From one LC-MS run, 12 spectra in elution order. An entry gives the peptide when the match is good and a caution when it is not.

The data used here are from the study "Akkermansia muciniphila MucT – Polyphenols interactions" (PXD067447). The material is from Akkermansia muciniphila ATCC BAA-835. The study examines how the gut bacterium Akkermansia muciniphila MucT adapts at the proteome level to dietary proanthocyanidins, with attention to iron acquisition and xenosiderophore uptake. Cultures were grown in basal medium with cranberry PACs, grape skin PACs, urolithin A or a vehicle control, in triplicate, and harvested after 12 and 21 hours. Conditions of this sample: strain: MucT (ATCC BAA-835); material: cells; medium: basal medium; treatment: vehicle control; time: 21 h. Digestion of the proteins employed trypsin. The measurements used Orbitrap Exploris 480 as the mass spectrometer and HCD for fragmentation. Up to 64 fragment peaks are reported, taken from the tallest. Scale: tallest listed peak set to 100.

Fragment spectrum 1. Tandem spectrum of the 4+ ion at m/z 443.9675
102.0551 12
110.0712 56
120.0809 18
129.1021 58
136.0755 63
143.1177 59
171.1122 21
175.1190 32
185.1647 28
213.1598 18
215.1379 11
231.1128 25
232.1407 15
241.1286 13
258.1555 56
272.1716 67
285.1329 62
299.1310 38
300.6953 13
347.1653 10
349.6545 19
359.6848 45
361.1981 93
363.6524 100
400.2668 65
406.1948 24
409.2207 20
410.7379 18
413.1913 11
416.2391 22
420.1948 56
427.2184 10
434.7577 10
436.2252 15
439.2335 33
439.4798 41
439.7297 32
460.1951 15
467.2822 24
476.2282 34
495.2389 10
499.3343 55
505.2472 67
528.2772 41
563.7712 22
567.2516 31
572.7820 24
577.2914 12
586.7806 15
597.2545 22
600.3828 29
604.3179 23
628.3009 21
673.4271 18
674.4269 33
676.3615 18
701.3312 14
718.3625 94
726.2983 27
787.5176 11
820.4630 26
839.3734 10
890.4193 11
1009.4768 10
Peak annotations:
m/z 136.0755: imm Y
m/z 110.0712: imm H
m/z 476.2282: b13+++
m/z 175.1190: y1
m/z 567.2516: y5
m/z 563.7712: y10++
m/z 120.0809: imm F
m/z 232.1407: y2
m/z 890.4193: y8
m/z 347.1653: b3
m/z 495.2389: y9++
Rank 1: QFATAQHVSVHGYN[+0.9840]GR
Chance of being right: 75%
Neutral mass: 1771.841 Da

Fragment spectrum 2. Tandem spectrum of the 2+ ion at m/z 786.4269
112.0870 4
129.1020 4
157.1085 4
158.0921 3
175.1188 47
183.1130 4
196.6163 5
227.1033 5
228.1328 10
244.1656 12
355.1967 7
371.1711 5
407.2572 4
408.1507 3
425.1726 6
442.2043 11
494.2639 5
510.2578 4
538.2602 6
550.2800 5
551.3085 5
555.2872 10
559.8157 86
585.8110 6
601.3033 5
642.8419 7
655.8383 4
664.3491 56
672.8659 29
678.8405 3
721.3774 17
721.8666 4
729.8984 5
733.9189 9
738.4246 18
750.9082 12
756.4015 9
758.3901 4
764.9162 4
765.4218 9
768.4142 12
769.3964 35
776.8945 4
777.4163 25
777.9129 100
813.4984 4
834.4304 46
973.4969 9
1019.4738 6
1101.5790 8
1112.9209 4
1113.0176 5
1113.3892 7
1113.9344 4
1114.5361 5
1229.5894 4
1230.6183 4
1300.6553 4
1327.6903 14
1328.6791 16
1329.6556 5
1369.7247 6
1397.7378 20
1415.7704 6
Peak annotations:
m/z 777.9129: parent-NH3++
m/z 559.8157: y9++
m/z 664.3491: y11-NH3++
m/z 175.1188: y1
m/z 834.4304: y7
m/z 672.8659: y11++
m/z 777.4163: parent-H2O++
m/z 1397.7378: b12
m/z 738.4246: b6
m/z 721.3774: y12-NH3++
m/z 1327.6903: y11-NH3
m/z 228.1328: b2
m/z 973.4969: y8-NH3
m/z 355.1967: int PEK
m/z 551.3085: y9-NH3++
m/z 227.1033: int PE
m/z 112.0870: imm R-NH3
m/z 157.1085: y1-H2O
m/z 158.0921: y1-NH3
Rank 1: LNPEKRPGC[+71.0371]FLAR
Chance of being right: 35%
Neutral mass: 1570.839 Da

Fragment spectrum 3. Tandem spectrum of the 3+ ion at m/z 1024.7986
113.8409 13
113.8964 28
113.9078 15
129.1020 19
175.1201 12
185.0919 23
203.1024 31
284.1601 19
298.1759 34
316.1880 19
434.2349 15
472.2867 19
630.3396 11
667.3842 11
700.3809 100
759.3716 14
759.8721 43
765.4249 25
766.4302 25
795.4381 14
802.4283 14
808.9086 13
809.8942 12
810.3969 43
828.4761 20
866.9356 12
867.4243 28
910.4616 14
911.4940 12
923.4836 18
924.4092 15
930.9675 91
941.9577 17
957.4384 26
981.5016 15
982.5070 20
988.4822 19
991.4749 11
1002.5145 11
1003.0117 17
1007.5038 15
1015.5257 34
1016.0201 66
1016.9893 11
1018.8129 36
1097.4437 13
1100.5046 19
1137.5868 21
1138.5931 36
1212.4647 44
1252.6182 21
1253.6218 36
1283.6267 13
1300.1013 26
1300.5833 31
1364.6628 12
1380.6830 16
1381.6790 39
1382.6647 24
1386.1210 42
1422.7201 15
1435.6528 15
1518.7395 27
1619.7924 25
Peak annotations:
m/z 700.3809: y6
m/z 930.9675: y19++
m/z 1212.4647: b13
m/z 1386.1210: y29++
m/z 298.1759: int PSI
m/z 203.1024: b2
m/z 1300.1013: y27++
m/z 957.4384: y30+++
m/z 185.0919: b2-H2O
m/z 828.4761: y7
m/z 1100.5046: y22++
m/z 988.4822: y20++
m/z 472.2867: y4
m/z 284.1601: b3-H2O
m/z 924.4092: y29+++
m/z 1435.6528: y30++
m/z 1097.4437: b12
m/z 808.9086: y17++
m/z 175.1201: y1
m/z 630.3396: y12++
Rank 1: TTVGDGGGEVSDDPFGGGGESSSGLKPMPSIR with a sodium ion in place of a proton (+21.982 Da) (unlocalised)
Chance of being right: 40%
Neutral mass: 3071.374 Da

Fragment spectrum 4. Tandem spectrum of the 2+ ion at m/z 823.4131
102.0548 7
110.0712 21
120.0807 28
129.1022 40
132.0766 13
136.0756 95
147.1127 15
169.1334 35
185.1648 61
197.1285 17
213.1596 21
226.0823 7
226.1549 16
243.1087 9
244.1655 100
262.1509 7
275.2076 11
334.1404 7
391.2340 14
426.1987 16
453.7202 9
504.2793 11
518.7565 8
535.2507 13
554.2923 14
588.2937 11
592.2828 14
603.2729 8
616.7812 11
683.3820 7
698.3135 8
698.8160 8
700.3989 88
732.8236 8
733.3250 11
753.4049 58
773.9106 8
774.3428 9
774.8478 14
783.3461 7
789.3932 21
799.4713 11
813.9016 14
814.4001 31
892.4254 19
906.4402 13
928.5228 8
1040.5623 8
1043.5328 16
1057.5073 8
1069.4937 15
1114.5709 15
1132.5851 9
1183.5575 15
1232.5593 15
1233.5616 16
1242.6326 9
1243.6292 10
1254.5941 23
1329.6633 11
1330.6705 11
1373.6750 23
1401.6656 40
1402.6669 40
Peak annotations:
m/z 244.1655: y2
m/z 753.4049: b6
m/z 1402.6669: b12 isotope
m/z 129.1022: y1-H2O
m/z 1401.6656: b12
m/z 814.4001: parent-NH3++
m/z 120.0807: imm F
m/z 1254.5941: b11
m/z 1373.6750: a12
m/z 892.4254: y8
m/z 226.1549: y2-H2O
m/z 147.1127: y1
m/z 1183.5575: b10
m/z 391.2340: y3
m/z 813.9016: parent-H2O++
m/z 592.2828: b10++
m/z 518.7565: b9-H2O++
m/z 102.0548: imm E
Rank 1: RPWVVDPTCEAFPK picked at isotope +1
Chance of being right: 75%
Neutral mass: 1644.812 Da (M+1 peak)

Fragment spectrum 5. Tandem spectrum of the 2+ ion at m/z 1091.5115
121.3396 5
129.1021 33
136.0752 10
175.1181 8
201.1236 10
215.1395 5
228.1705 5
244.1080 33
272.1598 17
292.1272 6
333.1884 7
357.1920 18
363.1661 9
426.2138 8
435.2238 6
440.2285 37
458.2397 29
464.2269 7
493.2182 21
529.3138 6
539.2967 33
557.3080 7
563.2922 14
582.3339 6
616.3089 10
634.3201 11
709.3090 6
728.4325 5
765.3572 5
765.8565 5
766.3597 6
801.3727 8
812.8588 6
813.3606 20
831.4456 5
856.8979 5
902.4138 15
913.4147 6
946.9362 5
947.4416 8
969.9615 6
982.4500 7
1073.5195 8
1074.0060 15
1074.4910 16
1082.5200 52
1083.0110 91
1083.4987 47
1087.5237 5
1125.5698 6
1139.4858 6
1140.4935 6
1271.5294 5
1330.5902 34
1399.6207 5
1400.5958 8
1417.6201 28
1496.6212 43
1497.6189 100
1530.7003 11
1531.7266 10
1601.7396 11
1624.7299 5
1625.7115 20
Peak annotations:
m/z 1497.6189: y14 isotope
m/z 1496.6212: y14
m/z 440.2285: b4-H2O
m/z 244.1080: b2
m/z 539.2967: b5-H2O
m/z 458.2397: b4
m/z 493.2182: y5
m/z 813.3606: y15++ isotope
m/z 357.1920: b3
m/z 175.1181: y1
m/z 557.3080: b5
m/z 333.1884: y3
m/z 1140.4935: y11 isotope
m/z 812.8588: y15++
m/z 529.3138: a5
m/z 1139.4858: y11
Rank 1: GWITVKPEMGTEMLDCGASR picked at isotope +1
Chance of being right: 90%
Mods: none; Matched intensity: 38%; Neutral mass: 2181.008 Da (M+1 peak)

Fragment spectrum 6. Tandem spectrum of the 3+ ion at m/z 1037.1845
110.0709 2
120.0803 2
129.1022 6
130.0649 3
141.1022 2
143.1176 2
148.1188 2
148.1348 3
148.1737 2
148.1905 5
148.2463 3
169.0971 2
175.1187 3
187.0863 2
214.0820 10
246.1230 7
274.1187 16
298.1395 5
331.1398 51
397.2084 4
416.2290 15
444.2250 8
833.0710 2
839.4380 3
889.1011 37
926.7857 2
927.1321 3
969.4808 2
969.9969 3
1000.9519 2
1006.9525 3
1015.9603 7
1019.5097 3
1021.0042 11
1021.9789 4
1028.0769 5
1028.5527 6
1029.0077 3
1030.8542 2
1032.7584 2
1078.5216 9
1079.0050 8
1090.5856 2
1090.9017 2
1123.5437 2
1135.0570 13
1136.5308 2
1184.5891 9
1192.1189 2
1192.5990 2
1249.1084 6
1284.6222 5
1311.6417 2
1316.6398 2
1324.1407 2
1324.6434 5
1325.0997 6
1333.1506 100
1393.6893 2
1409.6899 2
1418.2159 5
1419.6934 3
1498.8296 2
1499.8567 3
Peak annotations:
m/z 1333.1506: y25++
m/z 331.1398: b3
m/z 274.1187: b2
m/z 416.2290: a4
m/z 1135.0570: y21++
m/z 1021.0042: y19++
m/z 1078.5216: y20++
m/z 1184.5891: y22++
m/z 444.2250: b4
m/z 246.1230: a2
m/z 1249.1084: y23++
m/z 1324.6434: y25-NH3++
m/z 298.1395: int PAE
m/z 1418.2159: y27++
m/z 1284.6222: y24++
m/z 397.2084: int PAEV
m/z 175.1187: y1
m/z 1030.8542: parent-H2O+++
m/z 169.0971: int PA
m/z 1324.1407: y25-H2O++
m/z 120.0803: imm F
m/z 1409.6899: y27-NH3++
m/z 141.1022: int PA-CO
Rank 1: SWGIPAEVIDCGGFKTRFPEESQASVAAR picked at isotope +1
Chance of being right: 90%
Mods: none; Matched intensity: 63%; Neutral mass: 3108.532 Da (M+1 peak)

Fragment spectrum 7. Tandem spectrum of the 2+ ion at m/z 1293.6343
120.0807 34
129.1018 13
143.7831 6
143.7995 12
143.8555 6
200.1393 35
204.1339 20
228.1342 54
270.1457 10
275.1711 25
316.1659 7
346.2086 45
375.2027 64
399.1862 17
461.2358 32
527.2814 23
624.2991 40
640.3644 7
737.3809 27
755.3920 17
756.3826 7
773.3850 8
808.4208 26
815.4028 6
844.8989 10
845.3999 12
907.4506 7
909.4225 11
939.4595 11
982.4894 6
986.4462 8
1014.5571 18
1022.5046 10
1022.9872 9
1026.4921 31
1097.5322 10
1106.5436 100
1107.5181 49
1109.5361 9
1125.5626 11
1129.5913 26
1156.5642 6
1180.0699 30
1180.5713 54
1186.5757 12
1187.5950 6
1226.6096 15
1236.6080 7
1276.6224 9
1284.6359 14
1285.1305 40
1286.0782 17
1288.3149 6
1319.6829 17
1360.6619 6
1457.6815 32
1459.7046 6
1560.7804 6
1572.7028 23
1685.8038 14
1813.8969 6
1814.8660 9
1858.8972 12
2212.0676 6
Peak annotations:
m/z 1106.5436: y21++
m/z 375.2027: b3
m/z 228.1342: b2
m/z 1180.5713: y22++ isotope
m/z 346.2086: y4
m/z 624.2991: y6
m/z 1285.1305: parent-NH3++
m/z 200.1393: a2
m/z 120.0807: imm F
m/z 1457.6815: y14
m/z 461.2358: y5
m/z 1026.4921: y10
m/z 1180.0699: y22++
m/z 737.3809: y7
m/z 1129.5913: b10
m/z 808.4208: y8
m/z 275.1711: y3
m/z 527.2814: int PATEK
m/z 1572.7028: y15
m/z 204.1339: y2
m/z 1014.5571: b9
m/z 399.1862: int PATE
m/z 1226.6096: y12
m/z 1685.8038: y16
m/z 1284.6359: parent-H2O++
m/z 129.1018: y1-H2O
m/z 939.4595: y9
m/z 1125.5626: y11
m/z 1097.5322: y21-H2O++
m/z 270.1457: int PAT
m/z 773.3850: b7
m/z 640.3644: int PATEKL
m/z 1236.6080: y23++
m/z 316.1659: int FPA
m/z 907.4506: y17++
m/z 1560.7804: b14
m/z 2212.0676: y21
m/z 1813.8969: y17
m/z 1360.6619: b12
m/z 1156.5642: b21++
m/z 815.4028: b15-H2O++
Rank 1: NLFPATEKLDGC[+71.0371]TVSMALYDAAGK
Chance of being right: 75%
Neutral mass: 2585.254 Da

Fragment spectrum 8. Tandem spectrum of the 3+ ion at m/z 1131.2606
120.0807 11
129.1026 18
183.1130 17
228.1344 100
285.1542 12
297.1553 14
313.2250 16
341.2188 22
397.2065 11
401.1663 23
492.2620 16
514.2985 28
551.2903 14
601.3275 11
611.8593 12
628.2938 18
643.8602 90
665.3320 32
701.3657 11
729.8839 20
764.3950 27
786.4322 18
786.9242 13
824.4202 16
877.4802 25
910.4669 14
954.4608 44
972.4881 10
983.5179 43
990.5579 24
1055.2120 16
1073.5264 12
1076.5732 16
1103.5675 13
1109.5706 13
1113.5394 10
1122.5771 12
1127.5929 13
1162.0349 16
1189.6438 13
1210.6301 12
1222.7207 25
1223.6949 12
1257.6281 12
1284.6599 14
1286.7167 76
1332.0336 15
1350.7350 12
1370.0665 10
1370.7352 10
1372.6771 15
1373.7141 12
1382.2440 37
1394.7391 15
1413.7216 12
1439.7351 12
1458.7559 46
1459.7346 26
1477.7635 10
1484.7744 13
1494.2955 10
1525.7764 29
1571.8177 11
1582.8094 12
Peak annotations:
m/z 228.1344: b3
m/z 643.8602: y11++
m/z 1286.7167: y11
m/z 1458.7559: y13
m/z 1382.2440: y25++
m/z 665.3320: y5
m/z 1525.7764: y28++
m/z 764.3950: y6
m/z 877.4802: y7
m/z 1222.7207: y11-CH4SO
m/z 990.5579: y8
m/z 401.1663: int IGDD
m/z 341.2188: b4
m/z 729.8839: y13++
m/z 129.1026: y1-H2O
m/z 786.4322: y14++
m/z 628.2938: b7
m/z 824.4202: b9
m/z 1055.2120: y29+++
m/z 313.2250: a4
m/z 297.1553: int PAQ
m/z 551.2903: y4
m/z 910.4669: b18++
m/z 1484.7744: b15
m/z 1189.6438: y10
m/z 611.8593: y11-CH4SO++
m/z 1210.6301: y22++
m/z 1373.7141: y25-NH3++
m/z 1413.7216: b14
m/z 1257.6281: b25++
m/z 1439.7351: y26++
m/z 120.0807: imm F
m/z 701.3657: y12++
m/z 1571.8177: b16
m/z 601.3275: y5-CH4SO
Rank 1: GAVIGDDPVFSKNIASFTIGDPAQLLVNM[+15.9949]KEK picked at isotope +1
Chance of being right: 99%
Mods: oxidation on M29; Matched intensity: 65%; Neutral mass: 3390.760 Da (M+1 peak)

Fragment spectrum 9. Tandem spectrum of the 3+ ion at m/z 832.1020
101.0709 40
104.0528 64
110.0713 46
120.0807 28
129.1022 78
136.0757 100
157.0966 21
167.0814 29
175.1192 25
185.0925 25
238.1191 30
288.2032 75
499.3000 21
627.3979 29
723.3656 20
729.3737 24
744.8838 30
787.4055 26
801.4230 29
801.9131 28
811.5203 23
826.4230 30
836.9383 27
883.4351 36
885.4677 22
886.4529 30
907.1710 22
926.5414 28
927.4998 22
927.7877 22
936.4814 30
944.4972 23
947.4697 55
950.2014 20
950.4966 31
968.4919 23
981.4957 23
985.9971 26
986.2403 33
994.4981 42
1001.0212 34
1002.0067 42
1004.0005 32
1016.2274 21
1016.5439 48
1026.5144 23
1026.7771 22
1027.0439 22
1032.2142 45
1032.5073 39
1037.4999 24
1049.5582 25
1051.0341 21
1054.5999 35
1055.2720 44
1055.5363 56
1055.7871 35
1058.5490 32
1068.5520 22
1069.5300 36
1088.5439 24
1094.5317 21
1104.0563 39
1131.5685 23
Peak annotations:
m/z 288.2032: y2
m/z 1016.5439: b8
m/z 110.0713: imm H
m/z 1104.0563: b18++
m/z 1069.5300: y17++
m/z 1001.0212: y16++
m/z 826.4230: parent-NH3+++
m/z 801.4230: b13++
m/z 120.0807: imm F
m/z 787.4055: y13-H2O++
m/z 175.1192: y1
m/z 1131.5685: b9
m/z 1094.5317: y9
Rank 1: KDIHN[+0.9840]FFLDRLNSIFTEDIR
Chance of being right: 25%
Also possible: KDIHNFFLDRLN[+0.9840]SIFTEDIR (prob. 5%)
The fragments leave the site open.
Neutral mass: 2493.284 Da

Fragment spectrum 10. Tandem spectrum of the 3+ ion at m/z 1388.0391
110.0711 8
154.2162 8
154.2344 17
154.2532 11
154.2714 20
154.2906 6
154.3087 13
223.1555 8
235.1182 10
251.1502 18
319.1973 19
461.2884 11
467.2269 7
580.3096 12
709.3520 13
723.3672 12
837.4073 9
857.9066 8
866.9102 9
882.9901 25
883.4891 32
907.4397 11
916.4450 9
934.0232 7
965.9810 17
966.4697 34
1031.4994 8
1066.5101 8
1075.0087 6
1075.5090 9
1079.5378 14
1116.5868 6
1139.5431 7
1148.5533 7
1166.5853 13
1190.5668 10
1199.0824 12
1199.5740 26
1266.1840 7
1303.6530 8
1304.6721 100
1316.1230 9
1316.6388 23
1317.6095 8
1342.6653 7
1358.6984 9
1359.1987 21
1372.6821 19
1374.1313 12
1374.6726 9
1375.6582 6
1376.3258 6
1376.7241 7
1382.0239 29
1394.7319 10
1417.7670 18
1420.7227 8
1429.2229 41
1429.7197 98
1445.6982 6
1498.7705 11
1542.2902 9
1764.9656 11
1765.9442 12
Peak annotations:
m/z 1304.6721: y13
m/z 1429.7197: y28++
m/z 1429.2229: b26++
m/z 966.4697: b8
m/z 883.4891: y17++ isotope
m/z 1382.0239: parent-NH3+++
m/z 1199.5740: b22++ isotope
m/z 882.9901: y17++
m/z 1359.1987: y26++ isotope
m/z 319.1973: y3
m/z 1372.6821: b25++
m/z 1417.7670: y14
m/z 251.1502: b2
m/z 965.9810: b18++
m/z 1079.5378: b9
m/z 709.3520: b6
m/z 1166.5853: b10
m/z 1199.0824: b22++
m/z 580.3096: b5
m/z 723.3672: y7
m/z 907.4397: b17-H2O++
m/z 461.2884: int PHLI
m/z 1764.9656: y17
m/z 1190.5668: b22-NH3++
m/z 235.1182: int PH
m/z 1358.6984: y26++
m/z 1075.5090: b20++ isotope
m/z 916.4450: b17++
m/z 837.4073: b7
m/z 1316.1230: b24++
m/z 1374.6726: b12
m/z 866.9102: b16++
m/z 1420.7227: b26-NH3++
m/z 1031.4994: b19++
m/z 857.9066: b16-H2O++
m/z 223.1555: a2
m/z 1066.5101: b20-NH3++
m/z 1303.6530: b11
m/z 110.0711: imm H
m/z 467.2269: b4
m/z 1148.5533: b21++
m/z 1139.5431: b21-H2O++
m/z 1075.0087: b20++
m/z 1445.6982: b13
Rank 1: HLSEIEQELSHAAGETVVMSFTPHLIPVNTGICSTITAK picked at isotope +1
Chance of being right: 50%
Neutral mass: 4161.095 Da (M+1 peak)

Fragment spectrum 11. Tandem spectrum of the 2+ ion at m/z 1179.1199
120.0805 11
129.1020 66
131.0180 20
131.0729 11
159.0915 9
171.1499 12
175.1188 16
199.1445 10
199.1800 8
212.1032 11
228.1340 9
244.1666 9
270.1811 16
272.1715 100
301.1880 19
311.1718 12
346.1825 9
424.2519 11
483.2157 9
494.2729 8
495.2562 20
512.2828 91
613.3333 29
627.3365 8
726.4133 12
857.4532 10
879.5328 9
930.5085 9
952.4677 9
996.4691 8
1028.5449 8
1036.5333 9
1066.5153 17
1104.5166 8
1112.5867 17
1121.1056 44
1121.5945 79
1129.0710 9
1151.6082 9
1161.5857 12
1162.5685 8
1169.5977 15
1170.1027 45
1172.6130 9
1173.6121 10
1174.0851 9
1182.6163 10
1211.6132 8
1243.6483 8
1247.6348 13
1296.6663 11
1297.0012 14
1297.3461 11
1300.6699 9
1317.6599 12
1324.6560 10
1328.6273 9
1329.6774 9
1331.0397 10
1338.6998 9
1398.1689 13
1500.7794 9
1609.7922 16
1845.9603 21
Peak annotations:
m/z 512.2828: y5
m/z 129.1020: y1-H2O
m/z 1170.1027: parent-NH3++
m/z 1121.1056: y20++
m/z 613.3333: y6
m/z 495.2562: y5-NH3
m/z 301.1880: y3
m/z 1112.5867: y20-NH3++
m/z 1169.5977: parent-H2O++
m/z 726.4133: y7
m/z 120.0805: imm F
m/z 1182.6163: b10
m/z 857.4532: y8
m/z 244.1666: y2
m/z 346.1825: int MLT
m/z 1329.6774: b11
Rank 1: DGLPYRGFLYFGLMLTPNGPK picked at isotope +1
Chance of being right: 90%
Mods: none; Matched intensity: 38%; Neutral mass: 2356.225 Da (M+1 peak)

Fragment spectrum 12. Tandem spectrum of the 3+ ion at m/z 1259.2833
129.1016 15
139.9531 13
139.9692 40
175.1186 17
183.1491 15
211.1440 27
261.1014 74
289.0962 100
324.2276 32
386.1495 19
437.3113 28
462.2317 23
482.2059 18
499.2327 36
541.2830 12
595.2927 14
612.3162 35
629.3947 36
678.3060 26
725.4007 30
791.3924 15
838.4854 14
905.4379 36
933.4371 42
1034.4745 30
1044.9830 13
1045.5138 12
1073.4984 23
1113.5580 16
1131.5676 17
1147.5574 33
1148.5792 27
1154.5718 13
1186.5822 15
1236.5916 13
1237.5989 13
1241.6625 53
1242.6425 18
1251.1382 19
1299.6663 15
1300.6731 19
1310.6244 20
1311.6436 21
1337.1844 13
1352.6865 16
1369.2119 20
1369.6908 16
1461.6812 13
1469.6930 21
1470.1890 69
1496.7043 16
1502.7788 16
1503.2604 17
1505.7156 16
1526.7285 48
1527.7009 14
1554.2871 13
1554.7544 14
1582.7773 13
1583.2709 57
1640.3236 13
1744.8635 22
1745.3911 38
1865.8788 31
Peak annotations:
m/z 289.0962: b2
m/z 261.1014: a2
m/z 933.4371: y17++
m/z 905.4379: y8
m/z 499.2327: b4
m/z 612.3162: b5
m/z 1147.5574: y10
m/z 324.2276: int PLI
m/z 1865.8788: y17
m/z 725.4007: b6
m/z 1034.4745: y9
m/z 437.3113: int PLIL
m/z 211.1440: int PL
m/z 678.3060: y6
m/z 462.2317: y4
m/z 1310.6244: y11
m/z 386.1495: b3
m/z 482.2059: b4-NH3
m/z 1131.5676: b22-H2O++
m/z 175.1186: y1
m/z 1496.7043: y12
m/z 183.1491: int PL-CO
m/z 791.3924: y7
m/z 838.4854: b7
m/z 595.2927: b5-NH3
m/z 1582.7773: y29++
Rank 1: NC[+71.0371]PLILLGECNLDKVVDPAGGSWYLENLTDEASR
Chance of being right: 75%
Neutral mass: 3774.828 Da